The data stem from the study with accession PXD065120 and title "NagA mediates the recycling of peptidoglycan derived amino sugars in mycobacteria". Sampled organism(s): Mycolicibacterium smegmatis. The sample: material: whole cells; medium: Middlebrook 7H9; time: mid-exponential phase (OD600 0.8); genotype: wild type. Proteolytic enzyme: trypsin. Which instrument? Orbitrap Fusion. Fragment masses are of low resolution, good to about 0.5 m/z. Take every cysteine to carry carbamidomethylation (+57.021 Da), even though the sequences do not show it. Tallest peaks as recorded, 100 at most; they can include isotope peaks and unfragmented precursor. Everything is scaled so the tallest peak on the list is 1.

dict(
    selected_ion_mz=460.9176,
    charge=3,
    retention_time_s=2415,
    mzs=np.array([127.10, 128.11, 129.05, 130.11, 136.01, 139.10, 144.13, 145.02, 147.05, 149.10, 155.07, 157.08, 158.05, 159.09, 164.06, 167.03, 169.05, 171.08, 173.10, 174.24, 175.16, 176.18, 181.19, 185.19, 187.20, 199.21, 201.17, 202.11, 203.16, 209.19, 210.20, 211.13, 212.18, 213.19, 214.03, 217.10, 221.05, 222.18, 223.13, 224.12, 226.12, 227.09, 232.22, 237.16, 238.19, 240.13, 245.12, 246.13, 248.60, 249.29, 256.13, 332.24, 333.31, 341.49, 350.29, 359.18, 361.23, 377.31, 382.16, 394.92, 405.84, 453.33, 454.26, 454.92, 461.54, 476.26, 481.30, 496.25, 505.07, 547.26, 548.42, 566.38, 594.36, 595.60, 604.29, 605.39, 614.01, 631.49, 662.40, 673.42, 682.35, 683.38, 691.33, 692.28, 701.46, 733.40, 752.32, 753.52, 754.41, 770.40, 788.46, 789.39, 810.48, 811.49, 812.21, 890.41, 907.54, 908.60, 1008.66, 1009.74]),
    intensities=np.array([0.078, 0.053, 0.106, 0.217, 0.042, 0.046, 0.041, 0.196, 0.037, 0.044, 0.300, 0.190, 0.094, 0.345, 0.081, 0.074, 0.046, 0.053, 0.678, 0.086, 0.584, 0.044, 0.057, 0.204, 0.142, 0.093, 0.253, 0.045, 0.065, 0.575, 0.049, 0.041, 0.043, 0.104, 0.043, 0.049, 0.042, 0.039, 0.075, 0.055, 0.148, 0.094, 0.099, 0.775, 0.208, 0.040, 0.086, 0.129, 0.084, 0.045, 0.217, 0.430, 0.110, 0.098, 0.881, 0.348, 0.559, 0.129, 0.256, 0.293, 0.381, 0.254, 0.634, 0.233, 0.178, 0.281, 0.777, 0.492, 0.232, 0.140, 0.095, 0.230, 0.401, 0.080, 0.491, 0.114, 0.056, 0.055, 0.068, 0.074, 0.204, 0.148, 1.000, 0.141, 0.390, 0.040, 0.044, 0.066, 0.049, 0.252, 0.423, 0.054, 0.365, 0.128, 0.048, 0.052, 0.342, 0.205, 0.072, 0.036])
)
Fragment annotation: 145.02 a2, 155.07 b2-18, 157.08 y1-18, 159.09 W immonium, 173.10 b2, 175.16 y1, 246.13 y2, 256.13 b3-18, 350.29 b8(2+), 359.18 y3, 377.31 y6(2+), 405.84 y7(2+), 454.26 y8(2+), 496.25 y4, 505.07 y9(2+), 604.29 b12(2+), 682.35 y5, 753.52 y6, 810.48 y7, 811.49 y7 isotope, 907.54 y8, 908.60 y8 isotope, 1008.66 y9, 1009.74 y9 isotope
What it could be:
#1 ATTVTPGAWHLAR | confident
Modified residues: none; Chemical formula: C62H97N19O17; Explained intensity: 39%; Cleavages seen: 10 of 12; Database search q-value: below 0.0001; Neutral mass: 1379.731 Da; Residues whose order the peaks leave open: A1-T2, T3-V4